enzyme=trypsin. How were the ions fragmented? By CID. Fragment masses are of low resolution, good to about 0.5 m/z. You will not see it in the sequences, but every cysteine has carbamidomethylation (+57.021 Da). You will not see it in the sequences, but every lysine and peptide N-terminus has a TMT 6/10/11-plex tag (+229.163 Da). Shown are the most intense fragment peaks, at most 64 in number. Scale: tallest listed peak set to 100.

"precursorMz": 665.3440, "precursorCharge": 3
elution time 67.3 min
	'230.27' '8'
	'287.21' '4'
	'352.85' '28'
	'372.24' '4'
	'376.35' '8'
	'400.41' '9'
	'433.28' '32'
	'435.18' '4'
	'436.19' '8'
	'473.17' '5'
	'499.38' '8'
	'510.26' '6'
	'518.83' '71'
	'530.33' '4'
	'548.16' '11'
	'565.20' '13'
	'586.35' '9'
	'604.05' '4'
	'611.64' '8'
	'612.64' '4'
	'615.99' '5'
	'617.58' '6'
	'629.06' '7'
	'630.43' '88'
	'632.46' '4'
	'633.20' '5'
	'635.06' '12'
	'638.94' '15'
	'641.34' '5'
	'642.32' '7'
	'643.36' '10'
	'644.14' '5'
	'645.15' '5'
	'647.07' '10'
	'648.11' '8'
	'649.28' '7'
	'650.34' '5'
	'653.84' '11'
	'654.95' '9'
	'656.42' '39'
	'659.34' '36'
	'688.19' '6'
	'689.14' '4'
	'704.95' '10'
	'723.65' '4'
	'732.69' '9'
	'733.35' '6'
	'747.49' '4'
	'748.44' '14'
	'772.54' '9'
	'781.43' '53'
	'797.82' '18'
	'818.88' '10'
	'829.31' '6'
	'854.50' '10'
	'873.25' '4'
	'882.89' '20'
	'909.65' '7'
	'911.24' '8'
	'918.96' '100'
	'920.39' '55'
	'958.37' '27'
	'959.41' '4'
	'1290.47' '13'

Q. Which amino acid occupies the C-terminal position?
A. K, lysine.

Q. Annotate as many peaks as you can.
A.
376.35: y1
433.28: y2
548.16: y3
352.85: y4++
518.83: y7++
611.64: y9++
704.95: y10++
748.44: y11++
797.82: y12++
854.50: y13++
287.21: b1
400.41: b2
586.35: b4
829.31: b6
958.37: b7
1290.47: b10
723.65: b11++
781.43: b12++
530.33: y3-H2O
372.24: a2
772.54: b5 or b12-H2O++
659.34: parent-H2O+++
959.41: b7 M+1

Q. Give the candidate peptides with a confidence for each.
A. GIVSWGEGCDRDGK (99%)